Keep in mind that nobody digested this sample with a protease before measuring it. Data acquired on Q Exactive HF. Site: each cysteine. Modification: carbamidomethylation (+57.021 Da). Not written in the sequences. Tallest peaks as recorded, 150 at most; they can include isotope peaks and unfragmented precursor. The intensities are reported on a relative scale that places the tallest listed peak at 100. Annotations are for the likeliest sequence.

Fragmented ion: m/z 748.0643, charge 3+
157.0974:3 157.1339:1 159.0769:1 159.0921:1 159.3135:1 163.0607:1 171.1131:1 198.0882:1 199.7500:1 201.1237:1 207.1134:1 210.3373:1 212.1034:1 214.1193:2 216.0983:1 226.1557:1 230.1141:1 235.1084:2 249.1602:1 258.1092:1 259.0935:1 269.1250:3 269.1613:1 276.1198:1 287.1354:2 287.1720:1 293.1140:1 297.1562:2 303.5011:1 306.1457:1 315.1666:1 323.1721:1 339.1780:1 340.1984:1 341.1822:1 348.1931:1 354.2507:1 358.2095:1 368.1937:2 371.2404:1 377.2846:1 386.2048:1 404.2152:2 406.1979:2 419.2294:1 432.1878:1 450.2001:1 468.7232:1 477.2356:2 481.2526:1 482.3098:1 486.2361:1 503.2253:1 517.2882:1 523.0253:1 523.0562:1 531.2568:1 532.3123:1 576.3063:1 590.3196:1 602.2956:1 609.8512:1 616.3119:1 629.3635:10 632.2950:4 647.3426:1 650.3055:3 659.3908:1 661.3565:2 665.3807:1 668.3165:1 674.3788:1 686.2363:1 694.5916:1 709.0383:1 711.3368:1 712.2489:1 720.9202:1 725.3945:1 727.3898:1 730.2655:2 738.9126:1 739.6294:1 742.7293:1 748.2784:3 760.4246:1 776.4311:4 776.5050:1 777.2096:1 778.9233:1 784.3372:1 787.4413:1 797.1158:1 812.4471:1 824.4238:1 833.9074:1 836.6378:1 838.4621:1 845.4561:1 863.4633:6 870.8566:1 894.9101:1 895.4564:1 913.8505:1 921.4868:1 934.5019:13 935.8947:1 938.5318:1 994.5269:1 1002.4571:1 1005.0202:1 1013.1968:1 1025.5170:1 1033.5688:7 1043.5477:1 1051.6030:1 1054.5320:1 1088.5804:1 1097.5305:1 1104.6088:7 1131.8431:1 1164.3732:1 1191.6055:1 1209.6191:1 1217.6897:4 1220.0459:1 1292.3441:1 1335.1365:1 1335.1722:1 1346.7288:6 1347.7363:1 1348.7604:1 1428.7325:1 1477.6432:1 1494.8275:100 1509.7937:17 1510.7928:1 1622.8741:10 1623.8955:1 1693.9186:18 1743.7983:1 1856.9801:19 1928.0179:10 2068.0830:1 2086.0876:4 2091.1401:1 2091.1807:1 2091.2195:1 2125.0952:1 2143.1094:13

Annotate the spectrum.
276.1198	y2
404.2152	y3
532.3123	y4
629.3635	y5
776.4311	y6
863.4633	y7
934.5019	y8
1033.5688	y9
517.2882	y9^2+
1104.6088	y10
1217.6897	y11
1346.7288	y12
1509.7937	y13
1622.8741	y14
1693.9186	y15
1856.9801	y16
1928.0179	y17
2086.0876	y19
1043.5477	y19^2+
2143.1094	y20
157.0974	b2
214.1193	b3
315.1666	b4
386.2048	b5
1209.6191	b12
258.1092	y2-H2O
259.0935	y2-NH3
845.4561	y7-H2O
838.4621	y15-H2O^2+
2068.0830	y19-H2O
2125.0952	y20-H2O
297.1562	b4-H2O
368.1937	b5-H2O
531.2568	b6-H2O
602.2956	b7-H2O
1191.6055	b12-H2O
287.1720	a4
358.2095	a5
159.0769	internal GT
171.1131	internal AV
198.0882	internal GGT-H2O
207.1134	internal AY-CO
212.1034	internal GTA-H2O
216.0983	internal GGT
226.1557	internal PK
230.1141	internal GTA
235.1084	internal AY
287.1354	internal GGTA
293.1140	internal YE
306.1457	internal AYA
348.1931	internal YAI
354.2507	internal PKK
406.1979	internal IYE
419.2294	internal AYAI
477.2356	internal AIYE
482.3098	internal PKKQ
1347.7363	y12 M+1
1510.7928	y13 M+1

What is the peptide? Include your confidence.
VGGTAYAIYELAVASFPKKQE
Probability: 99%
Lower-ranked matches: none found

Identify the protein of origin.
Cytochrome c oxidase subunit 7A2, mitochondrial (COX7A2, P14406), residues 63 to 83.